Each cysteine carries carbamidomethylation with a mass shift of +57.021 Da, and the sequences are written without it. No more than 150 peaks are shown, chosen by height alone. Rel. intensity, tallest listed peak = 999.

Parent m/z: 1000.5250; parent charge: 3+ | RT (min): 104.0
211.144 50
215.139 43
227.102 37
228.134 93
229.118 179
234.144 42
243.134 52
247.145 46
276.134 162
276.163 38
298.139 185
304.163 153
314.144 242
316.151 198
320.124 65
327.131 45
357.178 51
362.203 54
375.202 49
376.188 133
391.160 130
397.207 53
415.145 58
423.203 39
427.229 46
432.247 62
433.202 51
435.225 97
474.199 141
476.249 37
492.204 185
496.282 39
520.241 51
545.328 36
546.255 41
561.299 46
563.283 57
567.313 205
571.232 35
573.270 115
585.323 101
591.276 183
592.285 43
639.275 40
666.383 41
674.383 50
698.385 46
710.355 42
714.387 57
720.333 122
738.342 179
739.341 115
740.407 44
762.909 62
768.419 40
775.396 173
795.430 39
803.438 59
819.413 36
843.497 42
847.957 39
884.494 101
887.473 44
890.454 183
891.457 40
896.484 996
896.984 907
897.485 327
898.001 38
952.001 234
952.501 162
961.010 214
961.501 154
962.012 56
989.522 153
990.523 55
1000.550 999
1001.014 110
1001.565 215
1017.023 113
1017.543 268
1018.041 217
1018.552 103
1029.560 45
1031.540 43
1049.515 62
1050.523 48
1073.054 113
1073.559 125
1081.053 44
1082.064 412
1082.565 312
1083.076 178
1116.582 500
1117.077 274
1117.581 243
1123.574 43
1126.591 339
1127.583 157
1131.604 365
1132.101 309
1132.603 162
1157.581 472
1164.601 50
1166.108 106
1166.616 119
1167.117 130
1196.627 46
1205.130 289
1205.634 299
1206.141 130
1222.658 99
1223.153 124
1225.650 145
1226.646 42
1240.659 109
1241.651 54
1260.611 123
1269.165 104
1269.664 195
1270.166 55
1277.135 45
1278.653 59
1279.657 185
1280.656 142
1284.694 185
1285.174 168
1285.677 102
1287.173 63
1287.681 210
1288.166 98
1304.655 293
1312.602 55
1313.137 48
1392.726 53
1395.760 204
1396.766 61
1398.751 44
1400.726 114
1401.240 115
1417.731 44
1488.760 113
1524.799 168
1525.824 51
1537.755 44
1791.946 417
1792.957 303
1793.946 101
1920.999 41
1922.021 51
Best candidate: VTDFGAFVEIEPGIEGLVHVSELKEER
Confidence in the match: 90%
Elemental formula: C135H211N33O44
Backbone bonds with an ion: 21 of 26
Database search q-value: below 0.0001
Neutral mass: 2998.553 Da
Fragment annotation:
y16++	896.484
y16++ M+1	896.984
y16	1791.946
y19++	1082.064
y20++	1131.604
y9	1126.591
y16++ M+2	897.485
y19++ M+1	1082.565
y20++ M+1	1132.101
y16 M+1	1792.957
y21++ M+1	1205.634
y21++	1205.130
y18++	1017.543
y17-H2O++	952.001
y18++ M+1	1018.041
y17++	961.010
int(PGIEGL)	567.313
y12	1395.760
b3	316.151
y23++ M+1	1269.664
b3-H2O	298.139
y7	890.454
b6	591.276
b7	738.342
int(VE)	229.118
y19++ M+2	1083.076
y13	1524.799
y20++ M+2	1132.603
int(FGA)	276.134
y17-H2O++ M+1	952.501
y2	304.163
y8	989.522
y10	1225.650
int(FVE)	376.188
y21++ M+2	1206.141
int(DFGA)	391.160
y19-H2O++ M+1	1073.559
b7-H2O	720.333
b6-H2O	573.270
b7 M+1	739.341
y19-H2O++	1073.054
y22++	1240.659
y23++	1269.165
y16 M+2	1793.946
int(DFG)	320.124
y13++	762.909
y12 M+1	1396.766
y6	803.438
a6	563.283
y8 M+1	990.523
y23++ M+2	1270.166
int(IEPG)	397.207
int(EI)	243.134
y3	433.202
int(GIEG)	357.178
b5	520.241
y5	674.383
int(GAFV)	375.202
y12++	698.385
y21-NH3++	1196.627
int(FV)	247.145
y4	561.299
y16-H2O++	887.473
b6 M+1	592.285
int(EI-CO)	215.139
y10 M+1	1226.646
a7	710.355
y17	1920.999
y7 M+1	891.457
int(FGAF)	423.203
y15++	847.957
int(EP)	227.102
b8-H2O	819.413

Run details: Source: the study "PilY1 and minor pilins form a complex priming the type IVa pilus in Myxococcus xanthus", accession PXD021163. Sampled organism(s): Myxococcus xanthus DK 1622. Sample details: strain: DK1622 derivative. The sample was digested using trypsin. Data acquired on Q Exactive.